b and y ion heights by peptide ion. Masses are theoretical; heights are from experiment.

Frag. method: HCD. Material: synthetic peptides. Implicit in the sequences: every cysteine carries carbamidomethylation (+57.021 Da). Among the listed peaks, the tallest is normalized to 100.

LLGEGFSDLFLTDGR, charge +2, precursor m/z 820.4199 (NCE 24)
175.119 | 2 "y1"; 227.175 | 53 "b2"; 232.140 | 29 "y2"; 284.197 | 20 "b3"; 347.167 | 25 "y3"; 413.239 | 32 "b4";
448.215 | 56 "y4"; 470.261 | 6 "b5"; 561.299 | 56 "y5"; 585.793 | 2 "y10^2+"; 614.304 | 5 "y11^2+"; 617.329 | 20 "b6";
678.825 | 8 "y12^2+"; 704.361 | 5 "b7"; 707.336 | 76 "y13^2+"; 708.367 | 59 "y6"; 763.878 | 38 "y14^2+"; 819.388 | 13 "b8";
821.452 | 29 "y7"; 932.472 | 11 "b9"; 936.479 | 35 "y8"; 1023.511 | 100 "y9"; 1079.541 | 13 "b10"; 1170.579 | 30 "y10";
1192.625 | 8 "b11"; 1227.600 | 84 "y11"; 1293.672 | 2 "b12"; 1356.643 | 13 "y12"; 1408.699 | 5 "b13"; 1413.664 | 84 "y13";
1526.749 | 2 "y14"

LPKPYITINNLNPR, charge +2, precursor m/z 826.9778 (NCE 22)
211.144 | 10 "b2"; 272.172 | 5 "y2"; 339.239 | 32 "b3"; 386.215 | 2 "y3"; 499.299 | 2 "y4"; 657.862 | 7 "y11^2+";
712.439 | 9 "b6"; 721.909 | 100 "y12^2+"; 727.385 | 5 "y6"; 770.436 | 16 "y13^2+"; 813.487 | 2 "b7"; 941.516 | 10 "y8";
1054.600 | 4 "y9"; 1217.664 | 4 "y10"; 1314.716 | 70 "y11"; 1381.784 | 5 "b12"; 1442.811 | 6 "y12"

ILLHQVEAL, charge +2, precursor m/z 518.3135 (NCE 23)
132.102 | 64 "y1"; 203.139 | 67 "y2"; 227.175 | 14 "b2"; 332.182 | 6 "y3"; 352.726 | 2 "b6^2+"; 417.248 | 26 "b7^2+";
452.766 | 24 "b8^2+"; 477.318 | 5 "b4"; 605.377 | 10 "b5"; 696.367 | 3 "y6"; 704.445 | 36 "b6"; 809.452 | 20 "y7";
833.488 | 100 "b7"; 904.525 | 92 "b8"; 922.536 | 7 "y8"

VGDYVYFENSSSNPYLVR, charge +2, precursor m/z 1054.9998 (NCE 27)
175.119 | 27 "y1"; 272.124 | 31 "b3"; 274.187 | 23 "y2"; 387.271 | 17 "y3"; 435.187 | 87 "b4"; 534.256 | 43 "b5";
550.335 | 4 "y4"; 647.388 | 62 "y5"; 697.319 | 22 "b6"; 706.844 | 1 "y12^2+"; 761.430 | 19 "y6"; 788.376 | 2 "y13^2+";
844.388 | 10 "b7"; 848.462 | 23 "y7"; 919.441 | 1 "y15^2+"; 935.495 | 31 "y8"; 973.430 | 8 "b8"; 1005.466 | 1 "y17^2+";
1022.527 | 35 "y9"; 1087.473 | 4 "b9"; 1136.569 | 59 "y10"; 1174.505 | 4 "b10"; 1261.537 | 1 "b11"; 1265.612 | 70 "y11";
1412.680 | 90 "y12"; 1462.612 | 2 "b13"; 1575.744 | 100 "y13"; 1674.812 | 13 "y14"; 1722.728 | 1 "b15"

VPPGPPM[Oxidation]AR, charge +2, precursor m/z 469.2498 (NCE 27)
175.119 | 1 "y1"; 197.128 | 20 "b2"; 294.152 | 3 "y5^2+"; 294.181 | 1 "b3"; 322.663 | 1 "y6^2+"; 351.203 | 1 "b4";
371.189 | 20 "y7^2+"; 419.716 | 100 "y8^2+"; 490.244 | 1 "y4"; 587.297 | 3 "y5"; 644.318 | 4 "y6"; 741.371 | 63 "y7";
838.424 | 1 "y8"

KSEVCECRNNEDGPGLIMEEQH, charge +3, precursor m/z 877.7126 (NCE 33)
156.077 | 100 "y1"; 173.092 | 1 "b3^2+"; 216.134 | 6 "b2"; 284.135 | 9 "y2"; 345.177 | 6 "b3"; 413.178 | 9 "y3";
444.245 | 4 "b4"; 527.255 | 2 "y9^2+"; 542.221 | 10 "y4"; 582.250 | 1 "b9^2+"; 604.276 | 1 "b5"; 639.272 | 2 "b10^2+";
673.261 | 14 "y5"; 703.793 | 4 "b11^2+"; 733.319 | 2 "b6"; 761.306 | 13 "b12^2+"; 786.345 | 8 "y6"; 789.817 | 4 "b13^2+";
838.344 | 1 "b14^2+"; 866.854 | 11 "b15^2+"; 869.894 | 1 "y15^2+"; 893.349 | 1 "b7"; 899.429 | 2 "y7"; 923.396 | 14 "b16^2+";
949.910 | 1 "y16^2+"; 956.451 | 2 "y8"; 979.938 | 8 "b17^2+"; 1014.431 | 1 "y17^2+"; 1045.459 | 2 "b18^2+"; 1053.503 | 2 "y9";
1094.446 | 3 "y18^2+"; 1109.980 | 2 "b19^2+"; 1110.525 | 7 "y10"; 1143.980 | 1 "y19^2+"; 1163.493 | 1 "b9"; 1174.501 | 1 "b20^2+";
1208.502 | 1 "y20^2+"; 1225.552 | 1 "y11"; 1238.531 | 1 "b21^2+"; 1252.018 | 2 "y21^2+"